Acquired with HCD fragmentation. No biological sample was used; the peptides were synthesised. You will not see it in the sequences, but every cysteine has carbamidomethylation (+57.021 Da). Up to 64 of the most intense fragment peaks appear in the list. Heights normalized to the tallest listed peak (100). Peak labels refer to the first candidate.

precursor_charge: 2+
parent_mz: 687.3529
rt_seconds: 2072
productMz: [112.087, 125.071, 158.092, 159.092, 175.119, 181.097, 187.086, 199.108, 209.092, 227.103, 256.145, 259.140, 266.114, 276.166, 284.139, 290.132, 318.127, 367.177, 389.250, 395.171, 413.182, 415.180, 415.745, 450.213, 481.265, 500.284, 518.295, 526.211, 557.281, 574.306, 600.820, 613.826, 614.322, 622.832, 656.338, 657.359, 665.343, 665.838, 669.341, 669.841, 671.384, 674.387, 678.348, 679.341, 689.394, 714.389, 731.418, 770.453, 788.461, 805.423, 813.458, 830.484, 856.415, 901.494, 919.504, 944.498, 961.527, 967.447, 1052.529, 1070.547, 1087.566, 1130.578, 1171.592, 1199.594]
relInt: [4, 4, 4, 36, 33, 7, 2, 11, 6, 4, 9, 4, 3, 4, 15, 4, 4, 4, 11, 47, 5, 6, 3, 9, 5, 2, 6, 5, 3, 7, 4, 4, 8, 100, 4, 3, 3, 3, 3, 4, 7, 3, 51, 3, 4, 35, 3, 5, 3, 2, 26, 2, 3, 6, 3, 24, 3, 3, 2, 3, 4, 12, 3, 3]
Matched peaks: {"175.119": "y1 +R", "276.166": "y2 +T", "389.250": "y3 +L", "518.295": "y4 +E", "731.418": "y6 +GR", "830.484": "y7 +V", "415.745": "y7^2", "961.527": "y8 +M", "481.265": "y8^2", "574.306": "y9^2 +W", "622.832": "y10^2 +P", "227.103": "b2 +EP", "413.182": "b3 +W", "856.415": "b7", "1199.594": "b10 +ELT", "158.092": "y1-17", "259.140": "y2-17", "500.284": "y4-18", "714.389": "y6-17", "813.458": "y7-17", "944.498": "y8-17", "1130.578": "y9-17", "613.826": "y10-18^2", "614.322": "y10-17^2", "209.092": "b2-18", "395.171": "b3-18", "526.211": "b4-18", "967.447": "b8-18", "199.108": "a2", "1171.592": "a10", "678.348": "precursor-18^2", "256.145": "internal-PW-28", "284.139": "internal-PW", "290.132": "internal-WM-28", "318.127": "internal-WM", "415.180": "internal-PWM", "112.087": "imm R-17", "159.092": "imm W"}
Proposed peptide: EPWMVGRELTR (very high)
Chemical formula: C60H96N18O17S | Calculated monoisotopic mass: 1372.6922 Da | Share of listed intensity explained: 84% | Cleavages seen: 9 of 10 | Neutral mass: 1372.691 Da | Residues whose order the peaks leave open: G6-R7